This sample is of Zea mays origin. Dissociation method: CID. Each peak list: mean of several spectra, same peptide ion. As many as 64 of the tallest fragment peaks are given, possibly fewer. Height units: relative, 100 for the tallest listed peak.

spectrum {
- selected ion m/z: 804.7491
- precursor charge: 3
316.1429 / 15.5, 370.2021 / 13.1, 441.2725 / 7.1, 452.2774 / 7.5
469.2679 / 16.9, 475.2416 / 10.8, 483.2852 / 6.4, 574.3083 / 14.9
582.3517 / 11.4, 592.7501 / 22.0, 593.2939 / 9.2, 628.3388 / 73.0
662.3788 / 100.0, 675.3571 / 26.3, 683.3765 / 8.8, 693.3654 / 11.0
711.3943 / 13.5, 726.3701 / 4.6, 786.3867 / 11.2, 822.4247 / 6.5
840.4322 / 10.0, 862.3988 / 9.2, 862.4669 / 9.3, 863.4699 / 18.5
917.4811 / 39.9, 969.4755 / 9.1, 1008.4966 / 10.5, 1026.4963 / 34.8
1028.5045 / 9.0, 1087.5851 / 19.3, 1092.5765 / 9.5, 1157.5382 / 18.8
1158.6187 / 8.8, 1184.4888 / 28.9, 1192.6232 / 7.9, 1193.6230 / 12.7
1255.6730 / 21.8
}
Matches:
1) VAAAGVLEEEGMPAGLLETVNVDK, probability 0.99
Chemical formula: C104H174N26O37S
Explained intensity: 58%
Ion assignments: 475.2416 y4, 574.3083 y5, 675.3571 y6, 917.4811 y8, 1087.5851 y10, 1158.6187 y11, 1255.6730 y12, 628.3388 y12^2+, 370.2021 b5, 469.2679 b6, 582.3517 b7, 711.3943 b8, 840.4322 b9, 969.4755 b10, 1026.4963 b11, 1157.5382 b12, 786.3867 y7-H2O, 822.4247 b9-H2O, 1008.4966 b11-H2O, 441.2725 a6, 452.2774 internal-PAGLL